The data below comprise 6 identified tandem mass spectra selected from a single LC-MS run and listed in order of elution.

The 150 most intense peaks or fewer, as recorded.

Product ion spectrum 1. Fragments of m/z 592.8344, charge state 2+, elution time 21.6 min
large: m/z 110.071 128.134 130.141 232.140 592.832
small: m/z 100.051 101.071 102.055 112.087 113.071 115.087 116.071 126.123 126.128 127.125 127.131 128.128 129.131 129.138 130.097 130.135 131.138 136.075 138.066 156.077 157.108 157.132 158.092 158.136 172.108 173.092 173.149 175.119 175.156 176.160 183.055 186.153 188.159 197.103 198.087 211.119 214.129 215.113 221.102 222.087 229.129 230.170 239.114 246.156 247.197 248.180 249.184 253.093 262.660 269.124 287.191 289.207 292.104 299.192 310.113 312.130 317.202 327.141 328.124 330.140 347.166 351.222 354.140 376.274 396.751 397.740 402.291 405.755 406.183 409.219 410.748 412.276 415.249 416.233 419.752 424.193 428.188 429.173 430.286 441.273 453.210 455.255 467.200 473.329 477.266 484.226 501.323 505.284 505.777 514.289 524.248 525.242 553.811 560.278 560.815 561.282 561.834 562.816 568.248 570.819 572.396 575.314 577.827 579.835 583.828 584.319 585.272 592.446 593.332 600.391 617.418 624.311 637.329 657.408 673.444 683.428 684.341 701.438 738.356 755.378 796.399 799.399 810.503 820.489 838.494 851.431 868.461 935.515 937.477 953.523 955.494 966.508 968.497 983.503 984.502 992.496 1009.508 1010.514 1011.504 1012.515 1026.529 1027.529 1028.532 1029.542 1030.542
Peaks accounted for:
| m/z | ion |
|---|---|
| 175.119 | y1 |
| 232.140 | y2 |
| 347.166 | y3 |
| 484.226 | y4 |
| 585.272 | y5 |
| 684.341 | y6 |
| 755.378 | y7 |
| 868.461 | y8 |
| 317.202 | b1 |
| 430.286 | b2 |
| 501.323 | b3 |
| 600.391 | b4 |
| 701.438 | b5 |
| 838.494 | b6 |
| 419.752 | b6^2 |
| 953.523 | b7 |
| 477.266 | b7^2 |
| 505.777 | b8^2 |
| 157.108 | y1-H2O |
| 158.092 | y1-NH3 |
| 214.129 | y2-H2O |
| 215.113 | y2-NH3 |
| 330.140 | y3-NH3 |
| 467.200 | y4-NH3 |
| 568.248 | y5-NH3 |
| 738.356 | y7-NH3 |
| 851.431 | y8-NH3 |
| 412.276 | b2-H2O |
| 683.428 | b5-H2O |
| 820.489 | b6-H2O |
| 410.748 | b6-H2O^2 |
| 935.515 | b7-H2O |
| 289.207 | a1 |
| 402.291 | a2 |
| 473.329 | a3 |
| 572.396 | a4 |
| 673.444 | a5 |
| 810.503 | a6 |
| 583.828 | precursor-H2O^2 |
| 584.319 | precursor-NH3^2 |
| 592.832 | precursor^2 |
| 211.119 | int TH-CO |
| 221.102 | int TH-H2O |
| 239.114 | int TH |
| 253.093 | int HD |
| 310.113 | int HDG |
| 354.140 | int THD |
| 409.219 | int AVTH |
| 453.210 | int VTHD |
| 110.071 | immonium H |
| 112.087 | immonium R-NH3 |
| 230.170 | whole tag |
| 126.123 | reporter |
| 126.128 | reporter |
| 127.125 | reporter |
| 127.131 | reporter |
| 128.128 | reporter |
| 128.134 | reporter |
| 129.131 | reporter |
| 129.138 | reporter |
| 130.135 | reporter |
| 130.141 | reporter |
| 131.138 | reporter |
| 593.332 | precursor^2+i |
Call: [+229.1629]-SIAVTHDGR
P(correct): 99%
Close rivals: nothing close
Bond coverage: 8 of 8 | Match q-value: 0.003

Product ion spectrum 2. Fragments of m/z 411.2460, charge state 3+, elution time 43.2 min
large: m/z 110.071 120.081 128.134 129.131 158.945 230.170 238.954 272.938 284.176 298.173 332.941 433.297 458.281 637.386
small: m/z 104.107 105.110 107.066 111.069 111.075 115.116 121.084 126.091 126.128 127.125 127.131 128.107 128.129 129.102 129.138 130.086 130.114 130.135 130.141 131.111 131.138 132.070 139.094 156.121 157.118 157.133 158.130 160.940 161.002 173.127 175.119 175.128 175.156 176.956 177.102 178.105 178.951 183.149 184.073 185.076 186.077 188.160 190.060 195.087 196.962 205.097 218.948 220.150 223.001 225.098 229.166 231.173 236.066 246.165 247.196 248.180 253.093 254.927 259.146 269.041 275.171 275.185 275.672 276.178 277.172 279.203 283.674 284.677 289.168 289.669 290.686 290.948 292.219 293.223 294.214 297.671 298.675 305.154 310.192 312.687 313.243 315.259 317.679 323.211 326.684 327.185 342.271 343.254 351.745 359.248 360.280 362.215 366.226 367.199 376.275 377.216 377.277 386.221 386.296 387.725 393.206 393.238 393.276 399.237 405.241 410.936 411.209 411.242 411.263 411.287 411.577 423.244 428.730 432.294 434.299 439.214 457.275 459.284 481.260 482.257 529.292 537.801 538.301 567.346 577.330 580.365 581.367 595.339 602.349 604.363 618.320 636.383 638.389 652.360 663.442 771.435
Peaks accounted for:
| m/z | ion |
|---|---|
| 376.275 | y1 |
| 433.297 | y2 |
| 580.365 | y3 |
| 290.686 | y3^2 |
| 637.386 | y4 |
| 387.725 | y5^2 |
| 343.254 | b1 |
| 458.281 | b2 |
| 595.339 | b3 |
| 298.173 | b3^2 |
| 652.360 | b4 |
| 326.684 | b4^2 |
| 428.730 | b6^2 |
| 359.248 | y1-NH3 |
| 577.330 | b3-H2O |
| 289.168 | b3-H2O^2 |
| 317.679 | b4-H2O^2 |
| 315.259 | a1 |
| 567.346 | a3 |
| 405.241 | precursor-H2O^3 |
| 411.242 | precursor^3 |
| 177.102 | int GF-CO |
| 195.087 | int HG |
| 205.097 | int GF |
| 225.098 | int DH-CO |
| 253.093 | int DH |
| 110.071 | immonium H |
| 120.081 | immonium F |
| 230.170 | whole tag |
| 126.128 | reporter |
| 127.125 | reporter |
| 127.131 | reporter |
| 128.129 | reporter |
| 128.134 | reporter |
| 129.131 | reporter |
| 129.138 | reporter |
| 130.135 | reporter |
| 130.141 | reporter |
| 131.138 | reporter |
| 111.075 | immonium H+i |
| 121.084 | immonium F+i |
| 178.105 | int GF-CO+i |
| 231.173 | whole tag+i |
| 289.669 | b3-H2O^2+i |
| 298.675 | b3^2+i |
| 327.185 | b4^2+i |
| 377.277 | y1+i |
| 411.577 | precursor^3+i |
| 434.299 | y2+i |
| 459.284 | b2+i |
| 581.367 | y3+i |
| 638.389 | y4+i |
Call: [+229.1629]-IDHGFGK[+229.1629]
P(correct): 98%
Close rivals: nothing close
Bond coverage: 6 of 6 | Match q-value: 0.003

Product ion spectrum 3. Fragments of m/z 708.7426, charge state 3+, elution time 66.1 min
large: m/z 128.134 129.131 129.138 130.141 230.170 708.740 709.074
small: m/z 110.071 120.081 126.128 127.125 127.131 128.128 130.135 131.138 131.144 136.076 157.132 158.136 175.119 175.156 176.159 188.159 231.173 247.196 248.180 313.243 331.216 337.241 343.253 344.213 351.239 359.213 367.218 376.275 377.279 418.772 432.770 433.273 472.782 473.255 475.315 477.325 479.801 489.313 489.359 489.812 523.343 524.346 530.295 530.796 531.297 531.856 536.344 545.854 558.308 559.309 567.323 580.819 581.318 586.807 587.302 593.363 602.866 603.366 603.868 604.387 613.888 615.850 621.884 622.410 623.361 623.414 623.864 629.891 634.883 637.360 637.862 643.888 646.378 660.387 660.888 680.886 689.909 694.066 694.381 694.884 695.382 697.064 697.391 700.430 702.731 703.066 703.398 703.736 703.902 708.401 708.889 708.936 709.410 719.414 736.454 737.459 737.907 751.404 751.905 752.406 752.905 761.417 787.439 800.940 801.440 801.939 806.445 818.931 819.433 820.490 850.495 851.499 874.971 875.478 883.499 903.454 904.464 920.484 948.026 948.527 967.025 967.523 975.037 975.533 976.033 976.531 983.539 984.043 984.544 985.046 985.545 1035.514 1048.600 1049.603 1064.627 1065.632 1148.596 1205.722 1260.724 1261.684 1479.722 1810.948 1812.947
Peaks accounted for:
| m/z | ion |
|---|---|
| 376.275 | y1 |
| 523.343 | y2 |
| 622.410 | y3 |
| 736.454 | y4 |
| 850.495 | y5 |
| 1064.627 | y7 |
| 359.213 | b1 |
| 473.255 | b2 |
| 587.302 | b3 |
| 472.782 | b4^2 |
| 530.295 | b5^2 |
| 580.819 | b6^2 |
| 637.360 | b7^2 |
| 694.381 | b8^2 |
| 751.404 | b9^2 |
| 800.940 | b10^2 |
| 331.216 | a1 |
| 702.731 | precursor-NH3^3 |
| 708.401 | precursor^3 |
| 120.081 | immonium F |
| 230.170 | whole tag |
| 126.128 | reporter |
| 127.125 | reporter |
| 127.131 | reporter |
| 128.128 | reporter |
| 128.134 | reporter |
| 129.131 | reporter |
| 129.138 | reporter |
| 130.135 | reporter |
| 130.141 | reporter |
| 131.138 | reporter |
| 131.144 | reporter |
| 231.173 | whole tag+i |
| 377.279 | y1+i |
| 524.346 | y2+i |
| 530.796 | b5^2+i |
| 531.297 | b5^2+2i |
| 581.318 | b6^2+i |
| 623.414 | y3+i |
| 637.862 | b7^2+i |
| 694.884 | b8^2+i |
| 695.382 | b8^2+2i |
| 703.066 | precursor-NH3^3+i |
| 703.398 | precursor-NH3^3+2i |
| 703.736 | precursor-NH3^3+3i |
| 708.740 | precursor^3+i |
| 709.074 | precursor^3+2i |
| 709.410 | precursor^3+3i |
| 737.459 | y4+i |
| 751.905 | b9^2+i |
| 752.406 | b9^2+2i |
| 752.905 | b9^2+3i |
| 801.440 | b10^2+i |
| 801.939 | b10^2+2i |
| 851.499 | y5+i |
| 1065.632 | y7+i |
Call: [+229.1629]-ENNK[+229.1629]DTLNNVFK[+229.1629] at M+1
P(correct): 99%
Close rivals: nothing close
Bond coverage: 11 of 11 | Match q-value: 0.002

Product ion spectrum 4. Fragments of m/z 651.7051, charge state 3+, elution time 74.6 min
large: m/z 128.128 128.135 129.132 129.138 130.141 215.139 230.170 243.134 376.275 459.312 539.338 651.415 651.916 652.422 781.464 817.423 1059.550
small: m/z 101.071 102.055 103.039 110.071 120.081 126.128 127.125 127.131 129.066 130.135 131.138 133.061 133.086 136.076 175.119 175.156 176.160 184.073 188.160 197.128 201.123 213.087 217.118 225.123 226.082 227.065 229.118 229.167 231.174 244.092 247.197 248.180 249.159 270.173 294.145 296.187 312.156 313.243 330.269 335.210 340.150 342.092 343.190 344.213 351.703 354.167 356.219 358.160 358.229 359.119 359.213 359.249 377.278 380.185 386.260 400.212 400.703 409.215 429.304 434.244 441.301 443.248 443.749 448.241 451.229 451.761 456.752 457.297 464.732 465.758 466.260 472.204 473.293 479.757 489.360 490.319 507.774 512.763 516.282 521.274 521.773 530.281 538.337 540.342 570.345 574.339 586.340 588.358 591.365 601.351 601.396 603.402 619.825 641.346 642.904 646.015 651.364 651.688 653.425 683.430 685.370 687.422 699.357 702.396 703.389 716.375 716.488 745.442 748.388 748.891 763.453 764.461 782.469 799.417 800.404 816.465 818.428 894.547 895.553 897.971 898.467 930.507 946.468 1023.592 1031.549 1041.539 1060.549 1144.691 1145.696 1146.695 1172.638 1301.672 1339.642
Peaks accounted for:
| m/z | ion |
|---|---|
| 376.275 | y1 |
| 539.338 | y2 |
| 270.173 | y2^2 |
| 781.464 | y4 |
| 894.547 | y5 |
| 1023.592 | y6 |
| 459.312 | b2 |
| 574.339 | b3 |
| 702.396 | b4 |
| 351.703 | b4^2 |
| 817.423 | b5 |
| 409.215 | b5^2 |
| 930.507 | b6 |
| 465.758 | b6^2 |
| 1059.550 | b7 |
| 530.281 | b7^2 |
| 1172.638 | b8 |
| 1301.672 | b9 |
| 359.249 | y1-NH3 |
| 763.453 | y4-H2O |
| 441.301 | b2-H2O |
| 685.370 | b4-NH3 |
| 343.190 | b4-NH3^2 |
| 799.417 | b5-H2O |
| 800.404 | b5-NH3 |
| 400.212 | b5-H2O^2 |
| 400.703 | b5-NH3^2 |
| 456.752 | b6-H2O^2 |
| 1041.539 | b7-H2O |
| 521.274 | b7-H2O^2 |
| 1031.549 | a7 |
| 201.123 | int DL-CO |
| 215.139 | int LE-CO |
| 225.123 | int LE-H2O |
| 229.118 | int DL |
| 243.134 | int LE |
| 244.092 | int DQ |
| 340.150 | int DLE-H2O |
| 356.219 | int LEI |
| 358.160 | int DLE |
| 359.119 | int DQD |
| 472.204 | int DQDL |
| 473.293 | int K[+229.1629]D |
| 601.351 | int K[+229.1629]DQ |
| 716.375 | int K[+229.1629]DQD |
| 101.071 | immonium Q |
| 102.055 | immonium E |
| 136.076 | immonium Y |
| 230.170 | whole tag |
| 126.128 | reporter |
| 127.125 | reporter |
| 127.131 | reporter |
| 128.128 | reporter |
| 128.135 | reporter |
| 129.132 | reporter |
| 129.138 | reporter |
| 130.135 | reporter |
| 130.141 | reporter |
| 131.138 | reporter |
| 231.174 | whole tag+i |
| 377.278 | y1+i |
| 466.260 | b6^2+i |
| 521.773 | b7-H2O^2+i |
| 540.342 | y2+i |
| 764.461 | y4-H2O+i |
| 782.469 | y4+i |
| 818.428 | b5+i |
| 895.553 | y5+i |
| 1060.549 | b7+i |
Call: TK[+229.1629]DQDLEIELYK[+229.1629]
P(correct): 99%
Close rivals: nothing close
Bond coverage: 10 of 11

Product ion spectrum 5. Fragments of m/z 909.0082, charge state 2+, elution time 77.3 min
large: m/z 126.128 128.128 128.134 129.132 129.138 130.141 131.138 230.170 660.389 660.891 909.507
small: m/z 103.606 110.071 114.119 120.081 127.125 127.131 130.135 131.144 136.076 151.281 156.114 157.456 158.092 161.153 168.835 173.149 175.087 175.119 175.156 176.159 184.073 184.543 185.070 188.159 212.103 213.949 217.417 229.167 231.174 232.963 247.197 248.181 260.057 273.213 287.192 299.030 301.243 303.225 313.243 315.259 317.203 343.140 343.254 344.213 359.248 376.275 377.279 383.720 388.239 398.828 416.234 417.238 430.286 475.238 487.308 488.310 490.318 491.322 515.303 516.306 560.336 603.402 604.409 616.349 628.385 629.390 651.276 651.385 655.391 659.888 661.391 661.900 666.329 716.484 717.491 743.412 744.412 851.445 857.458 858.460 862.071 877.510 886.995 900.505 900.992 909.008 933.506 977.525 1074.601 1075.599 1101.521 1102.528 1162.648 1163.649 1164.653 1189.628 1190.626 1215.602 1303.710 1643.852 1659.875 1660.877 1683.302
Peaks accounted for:
| m/z | ion |
|---|---|
| 376.275 | y1 |
| 490.318 | y2 |
| 603.402 | y3 |
| 716.484 | y4 |
| 1074.601 | y7 |
| 1189.628 | y8 |
| 287.192 | b1 |
| 416.234 | b2 |
| 515.303 | b3 |
| 628.385 | b4 |
| 743.412 | b5 |
| 857.458 | b6 |
| 1101.521 | b8 |
| 359.248 | y1-NH3 |
| 388.239 | a2 |
| 487.308 | a3 |
| 909.008 | precursor^2 |
| 230.170 | whole tag |
| 126.128 | reporter |
| 127.125 | reporter |
| 127.131 | reporter |
| 128.128 | reporter |
| 128.134 | reporter |
| 129.132 | reporter |
| 129.138 | reporter |
| 130.135 | reporter |
| 130.141 | reporter |
| 131.138 | reporter |
| 131.144 | reporter |
| 231.174 | whole tag+i |
| 377.279 | y1+i |
| 417.238 | b2+i |
| 488.310 | a3+i |
| 491.322 | y2+i |
| 516.306 | b3+i |
| 604.409 | y3+i |
| 629.390 | b4+i |
| 717.491 | y4+i |
| 744.412 | b5+i |
| 858.460 | b6+i |
| 1190.626 | y8+i |
Call: [+229.1629]-GEVLN[+0.9840]NEDILNK[+229.1629]
P(correct): 99%
Close rivals: nothing close
Bond coverage: 10 of 11 | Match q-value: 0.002

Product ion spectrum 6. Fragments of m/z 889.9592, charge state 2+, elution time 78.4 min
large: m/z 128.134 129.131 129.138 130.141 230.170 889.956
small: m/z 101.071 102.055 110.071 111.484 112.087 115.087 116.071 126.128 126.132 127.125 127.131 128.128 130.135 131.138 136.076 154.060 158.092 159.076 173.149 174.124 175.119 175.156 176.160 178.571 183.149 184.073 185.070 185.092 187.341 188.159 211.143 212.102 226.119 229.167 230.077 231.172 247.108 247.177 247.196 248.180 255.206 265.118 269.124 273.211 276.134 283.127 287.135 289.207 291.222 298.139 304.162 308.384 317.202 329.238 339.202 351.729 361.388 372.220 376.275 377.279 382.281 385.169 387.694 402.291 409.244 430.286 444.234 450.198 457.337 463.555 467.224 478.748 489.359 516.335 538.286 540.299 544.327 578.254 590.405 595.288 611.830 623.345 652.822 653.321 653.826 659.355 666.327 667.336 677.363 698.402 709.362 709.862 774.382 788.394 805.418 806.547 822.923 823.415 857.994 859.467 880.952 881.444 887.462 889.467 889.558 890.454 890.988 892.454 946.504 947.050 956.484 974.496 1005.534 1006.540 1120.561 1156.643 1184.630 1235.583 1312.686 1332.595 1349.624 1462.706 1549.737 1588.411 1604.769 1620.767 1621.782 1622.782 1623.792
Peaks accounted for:
| m/z | ion |
|---|---|
| 175.119 | y1 |
| 304.162 | y2 |
| 467.224 | y3 |
| 595.288 | y4 |
| 805.418 | y6 |
| 892.454 | y7 |
| 1005.534 | y8 |
| 1120.561 | y9 |
| 1235.583 | y10 |
| 1349.624 | y11 |
| 1462.706 | y12 |
| 317.202 | b1 |
| 430.286 | b2 |
| 544.327 | b3 |
| 659.355 | b4 |
| 774.382 | b5 |
| 887.462 | b6 |
| 974.496 | b7 |
| 1184.630 | b9 |
| 1312.686 | b10 |
| 158.092 | y1-NH3 |
| 287.135 | y2-NH3 |
| 450.198 | y3-NH3 |
| 578.254 | y4-NH3 |
| 788.394 | y6-NH3 |
| 1332.595 | y11-NH3 |
| 956.484 | b7-H2O |
| 289.207 | a1 |
| 402.291 | a2 |
| 516.335 | a3 |
| 859.467 | a6 |
| 946.504 | a7 |
| 1156.643 | a9 |
| 880.952 | precursor-H2O^2 |
| 889.956 | precursor^2 |
| 183.149 | int PL-CO |
| 185.092 | int SP |
| 211.143 | int PL |
| 230.077 | int ND |
| 339.202 | int PLQ |
| 101.071 | immonium Q |
| 102.055 | immonium E |
| 112.087 | immonium R-NH3 |
| 136.076 | immonium Y |
| 230.170 | whole tag |
| 126.128 | reporter |
| 126.132 | reporter |
| 127.125 | reporter |
| 127.131 | reporter |
| 128.128 | reporter |
| 128.134 | reporter |
| 129.131 | reporter |
| 129.138 | reporter |
| 130.135 | reporter |
| 130.141 | reporter |
| 131.138 | reporter |
| 231.172 | whole tag+i |
| 890.454 | precursor^2+i |
| 1006.540 | y8+i |
Call: [+229.1629]-SLNDDLSPLQYER
P(correct): 99%
Close rivals: nothing close
Bond coverage: 11 of 12 | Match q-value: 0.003

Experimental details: The sample material stems from Plasmodium falciparum. Sample details: material: schizont-infected erythrocytes; genotype: PfAIP-2xFKBP-GFP with mCherry-FRB-BirA* ligase; extract: streptavidin enrichment of biotinylated proteins; method: TMT labelling, nanoLC-MS/MS Q Exactive Plus, positive DDA; mixed samples: rapalog-treated and untreated. The digesting enzyme was trypsin.